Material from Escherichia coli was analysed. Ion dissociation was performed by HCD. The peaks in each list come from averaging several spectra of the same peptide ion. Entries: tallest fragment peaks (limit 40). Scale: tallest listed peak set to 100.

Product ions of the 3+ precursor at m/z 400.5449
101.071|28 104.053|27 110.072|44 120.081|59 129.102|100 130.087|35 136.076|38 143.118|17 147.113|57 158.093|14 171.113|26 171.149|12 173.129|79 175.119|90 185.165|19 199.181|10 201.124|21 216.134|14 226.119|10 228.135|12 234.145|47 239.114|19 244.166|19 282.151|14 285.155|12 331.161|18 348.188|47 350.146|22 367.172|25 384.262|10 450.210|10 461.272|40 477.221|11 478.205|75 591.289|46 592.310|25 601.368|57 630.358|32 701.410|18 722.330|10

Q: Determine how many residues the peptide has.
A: 10 amino acid residues.

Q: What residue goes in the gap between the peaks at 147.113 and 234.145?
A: Observed 87.032, residue mass 87.032, matched to serine (S).

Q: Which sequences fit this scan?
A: QTHQLMINSK [99%]

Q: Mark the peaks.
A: y1+ (147.113); y2+ (234.145); y3+ (348.188); y4+ (461.272); y5+ (592.310); b3+ (367.172); y1-H2O+ (129.102); y1-NH3+ (130.087); y2-H2O+ (216.134); y3-NH3+ (331.161); b3-NH3+ (350.146); b4-H2O+ (477.221); b4-NH3+ (478.205); b4-H2O++ (239.114); b5-NH3+ (591.289); b6-NH3+ (722.330); a1+ (101.071); internal IN (228.135); Imm-M (104.053); Imm-H (110.072)

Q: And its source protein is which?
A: Multidrug export protein EmrA (emrA, P27303), residues 114 to 123.

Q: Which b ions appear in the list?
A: b3.